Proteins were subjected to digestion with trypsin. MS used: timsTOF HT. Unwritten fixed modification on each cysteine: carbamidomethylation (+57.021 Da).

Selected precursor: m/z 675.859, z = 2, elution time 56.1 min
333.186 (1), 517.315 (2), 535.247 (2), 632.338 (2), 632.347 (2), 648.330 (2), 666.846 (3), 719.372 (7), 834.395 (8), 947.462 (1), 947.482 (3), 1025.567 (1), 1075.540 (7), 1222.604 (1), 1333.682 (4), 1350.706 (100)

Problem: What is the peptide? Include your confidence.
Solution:
- KFGALDALSDSAR	secure, 99%

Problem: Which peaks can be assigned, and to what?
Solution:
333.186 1 b3
517.315 2 b5
535.247 2 y5
632.338 2 b6
632.347 2 none
648.330 2 y6
666.846 3 p-H2O^2+
719.372 7 y7
834.395 8 y8
947.462 1 none
947.482 3 y9
1025.567 1 none
1075.540 7 y11
1222.604 1 y12
1333.682 4 none
1350.706 100 p

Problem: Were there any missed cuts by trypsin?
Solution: 1; cleavage was missed after K1.

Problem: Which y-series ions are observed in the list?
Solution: y5, y6, y7, y8, y9, y11 and y12.

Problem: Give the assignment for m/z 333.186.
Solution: The peak at m/z 333.186 comes from b3, that is, the first 3 residues (KFG), charge 1+.